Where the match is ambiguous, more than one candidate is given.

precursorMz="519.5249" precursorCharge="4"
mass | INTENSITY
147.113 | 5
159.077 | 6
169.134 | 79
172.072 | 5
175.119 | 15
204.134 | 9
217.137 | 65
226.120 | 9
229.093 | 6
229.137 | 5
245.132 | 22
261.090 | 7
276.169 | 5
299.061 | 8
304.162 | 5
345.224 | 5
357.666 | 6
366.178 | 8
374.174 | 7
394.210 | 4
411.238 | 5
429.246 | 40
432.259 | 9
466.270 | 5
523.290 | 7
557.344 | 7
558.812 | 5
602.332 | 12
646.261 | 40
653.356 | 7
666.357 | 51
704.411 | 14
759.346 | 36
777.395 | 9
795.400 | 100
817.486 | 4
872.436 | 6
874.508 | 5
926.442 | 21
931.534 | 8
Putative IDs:
1. GMERGDLLSANGGIFKPQGK [confident, 99%]
Calculated mass: 2074.0630 Da; Intensity explained: 32%; Cleavages seen: 13 of 19; From protein: Malate dehydrogenase (mdh, A0ABY6IAB7); Residues whose order the peaks leave open: G1-D6, P17-Q18
Peak annotations: 147.113 -> y1; 204.134 -> y2; 229.093 -> b4-NH3²⁺; 411.238 -> y4-H2O; 429.246 -> y4; 466.270 -> y9²⁺; 523.290 -> y10²⁺; 557.344 -> y5; 558.812 -> y11²⁺; 602.332 -> y12²⁺; 646.261 -> b6; 704.411 -> y6; 759.346 -> b7; 817.486 -> y7; 872.436 -> b8; 874.508 -> y8; 931.534 -> y9

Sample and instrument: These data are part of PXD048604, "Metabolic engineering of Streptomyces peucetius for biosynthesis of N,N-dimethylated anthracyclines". The analysed material came from Streptomyces peucetius subsp. caesius. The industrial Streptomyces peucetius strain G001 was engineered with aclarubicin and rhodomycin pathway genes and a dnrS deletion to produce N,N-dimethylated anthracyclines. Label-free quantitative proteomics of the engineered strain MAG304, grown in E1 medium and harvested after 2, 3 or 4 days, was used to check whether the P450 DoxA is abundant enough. Proteolysis was carried out with trypsin. Acquisition details: instrument Q Exactive HF, fragmentation HCD.